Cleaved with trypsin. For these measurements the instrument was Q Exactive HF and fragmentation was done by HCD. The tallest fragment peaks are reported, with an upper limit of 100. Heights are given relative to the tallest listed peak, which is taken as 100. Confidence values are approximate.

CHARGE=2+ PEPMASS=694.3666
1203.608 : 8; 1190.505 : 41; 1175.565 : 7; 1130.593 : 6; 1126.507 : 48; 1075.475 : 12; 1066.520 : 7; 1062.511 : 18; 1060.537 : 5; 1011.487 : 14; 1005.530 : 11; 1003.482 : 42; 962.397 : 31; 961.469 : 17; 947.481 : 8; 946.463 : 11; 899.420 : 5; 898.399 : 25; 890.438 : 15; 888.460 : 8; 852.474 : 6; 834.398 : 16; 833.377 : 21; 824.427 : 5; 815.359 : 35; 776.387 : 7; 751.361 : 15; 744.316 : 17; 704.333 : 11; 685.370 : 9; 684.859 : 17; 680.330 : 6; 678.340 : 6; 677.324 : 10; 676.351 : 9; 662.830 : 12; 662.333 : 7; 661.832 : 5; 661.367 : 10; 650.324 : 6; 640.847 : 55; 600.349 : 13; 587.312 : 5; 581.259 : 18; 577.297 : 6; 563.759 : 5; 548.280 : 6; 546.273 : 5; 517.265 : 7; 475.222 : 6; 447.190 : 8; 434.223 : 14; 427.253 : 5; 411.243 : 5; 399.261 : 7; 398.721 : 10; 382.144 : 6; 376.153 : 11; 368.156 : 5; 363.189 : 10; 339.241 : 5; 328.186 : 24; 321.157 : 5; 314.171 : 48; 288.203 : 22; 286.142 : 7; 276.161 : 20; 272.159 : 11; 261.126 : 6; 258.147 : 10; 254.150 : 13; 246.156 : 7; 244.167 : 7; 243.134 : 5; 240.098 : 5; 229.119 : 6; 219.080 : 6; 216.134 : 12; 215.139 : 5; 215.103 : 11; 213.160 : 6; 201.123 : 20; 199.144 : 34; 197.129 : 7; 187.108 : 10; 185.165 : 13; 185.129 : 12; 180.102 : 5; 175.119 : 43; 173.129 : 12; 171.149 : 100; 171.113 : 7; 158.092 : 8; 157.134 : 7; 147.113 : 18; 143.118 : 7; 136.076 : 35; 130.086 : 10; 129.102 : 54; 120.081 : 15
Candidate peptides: {"VIDVAGGDLGSSAAR": "90%"}
PTMs: none
Theoretical neutral mass: 1386.7103 Da
Precursor mass error: +6.0 ppm
Matched intensity: 13%
Bonds covered: 9 of 14
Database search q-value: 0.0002
Observed mass: 1386.719 Da
What each peak is:
158.092,y1-NH3
175.119,y1
185.165,a2
213.160,b2
246.156,y2
328.186,b3
399.261,a4
427.253,b4
548.280,y6
661.367,y7
776.387,y8
890.438,y10
961.469,y11
1060.537,y12
1175.565,y13
Likely co-fragmented peptide: VVDLM(ox)AYM(ox)ASKE/2 at m/z 694.83, with b2 199.144, b3 314.171, y3 363.189, y4 434.223, y5 581.259, y7 815.359, y8 962.397, y9 1075.475, y10 1190.505